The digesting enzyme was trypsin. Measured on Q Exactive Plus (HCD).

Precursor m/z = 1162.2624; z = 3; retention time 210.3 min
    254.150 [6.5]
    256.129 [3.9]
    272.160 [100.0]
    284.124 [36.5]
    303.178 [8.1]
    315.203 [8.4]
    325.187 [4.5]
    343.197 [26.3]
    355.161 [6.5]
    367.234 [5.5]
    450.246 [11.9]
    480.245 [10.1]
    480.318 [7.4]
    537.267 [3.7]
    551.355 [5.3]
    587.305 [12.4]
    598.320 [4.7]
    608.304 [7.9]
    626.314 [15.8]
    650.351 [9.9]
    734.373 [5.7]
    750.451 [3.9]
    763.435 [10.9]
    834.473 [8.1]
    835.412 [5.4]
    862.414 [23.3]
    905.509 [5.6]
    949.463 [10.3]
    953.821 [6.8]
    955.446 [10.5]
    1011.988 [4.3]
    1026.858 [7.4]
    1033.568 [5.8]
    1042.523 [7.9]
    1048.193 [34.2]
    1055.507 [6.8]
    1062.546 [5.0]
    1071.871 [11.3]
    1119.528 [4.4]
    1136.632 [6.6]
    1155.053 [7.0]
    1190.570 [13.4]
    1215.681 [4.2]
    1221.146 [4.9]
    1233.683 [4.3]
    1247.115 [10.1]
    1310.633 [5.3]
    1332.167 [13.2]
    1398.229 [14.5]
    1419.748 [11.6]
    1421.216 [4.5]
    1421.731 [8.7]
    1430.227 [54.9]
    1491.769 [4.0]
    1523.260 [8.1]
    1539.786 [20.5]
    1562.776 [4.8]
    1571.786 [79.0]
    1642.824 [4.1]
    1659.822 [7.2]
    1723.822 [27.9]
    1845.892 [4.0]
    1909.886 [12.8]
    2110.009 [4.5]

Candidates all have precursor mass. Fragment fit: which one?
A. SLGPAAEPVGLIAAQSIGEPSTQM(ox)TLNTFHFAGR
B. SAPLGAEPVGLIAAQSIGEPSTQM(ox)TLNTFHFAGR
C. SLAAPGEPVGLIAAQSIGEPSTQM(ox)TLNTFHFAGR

Select C (SLAAPGEPVGLIAAQSIGEPSTQM(ox)TLNTFHFAGR). Matched b and y ions by option: 23 for A, 23 for B and 26 for C.

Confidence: fairly high
Fragment assignments:
- 272.160: b3
- 1571.786: y30++
- 1430.227: y27++
- 284.124: internal PGE
- 1723.822: y15
- 343.197: b4
- 862.414: y15++
- 1539.786: y30-CH4SO++
- 626.314: b7
- 1398.229: y27-CH4SO++
- 1190.570: y22++
- 1332.167: y25++
- 1909.886: y17
- 587.305: y5
- 450.246: y4
- 1071.871: y31+++
- 955.446: y17++
- 949.463: y8
- 1247.115: y23++
- 480.245: internal PGEPV
- 315.203: a4
- 1523.260: y29++
- 303.178: y3
- 608.304: b7-H2O
- 480.318: internal PVGLI
- 1659.822: y15-CH4SO
- 1155.053: y21++
- 1055.507: y19++
- 355.161: internal APGE
- 254.150: b3-H2O
- 734.373: y6
- 367.234: internal PVGL
- 551.355: internal PVGLIA
- 1310.633: y11
- 1062.546: y9
- 1562.776: y30-H2O++
- 598.320: a7
- 1421.216: y27-H2O++
- 2110.009: y19
- 325.187: b4-H2O
- 1119.528: y20++
- 1011.988: y18++
- 1642.824: y32++
- 1845.892: y17-CH4SO
- 537.267: internal PGEPVG